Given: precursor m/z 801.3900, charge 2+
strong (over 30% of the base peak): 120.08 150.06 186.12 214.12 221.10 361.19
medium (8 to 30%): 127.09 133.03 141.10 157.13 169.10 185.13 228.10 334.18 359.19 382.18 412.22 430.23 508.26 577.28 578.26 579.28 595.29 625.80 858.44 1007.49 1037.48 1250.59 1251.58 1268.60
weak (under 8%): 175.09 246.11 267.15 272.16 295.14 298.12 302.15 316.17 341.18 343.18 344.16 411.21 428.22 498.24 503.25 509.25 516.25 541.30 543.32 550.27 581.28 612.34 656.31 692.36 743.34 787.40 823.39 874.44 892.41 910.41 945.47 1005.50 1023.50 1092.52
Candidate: NVFFSPMSISSALAM (confidence 99%)
Modifications: none
Formula: C72H112N16O21S2
Mass error: +1.6 ppm
Protein: Serpin B8 (SERPINB8, P50452)
Measured neutral mass: 1600.765 Da
Stretches of unproven order: N1-V2, P6-M7, S10-A12
Ion assignments: 150.06 y1+, 221.10 y2+, 334.18 y3+, 579.28 y6+, 692.36 y7+, 1007.49 y10+, 214.12 b2+, 361.19 b3+, 508.26 b4+, 595.29 b5+, 823.39 b7+, 910.41 b8+, 1023.50 b9+, 1268.60 b12+, 316.17 y3-H2O+, 343.18 b3-H2O+, 344.16 b3-NH3+, 577.28 b5-H2O+, 578.26 b5-NH3+, 892.41 b8-H2O+, 1005.50 b9-H2O+, 1092.52 b10-H2O+, 1250.59 b12-H2O+, 1251.58 b12-NH3+, 186.12 a2+, 157.13 AL-CO internal, 185.13 AL internal, 228.10 SSA-H2O internal, 246.11 SSA internal, 267.15 FF-CO internal, 272.16 SAL internal, 295.14 FF internal, 359.19 ISSA internal, 382.18 FFS internal, 516.25 PMSIS internal, 120.08 immonium F

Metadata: Origin (species): Homo sapiens. How were the ions fragmented? By HCD.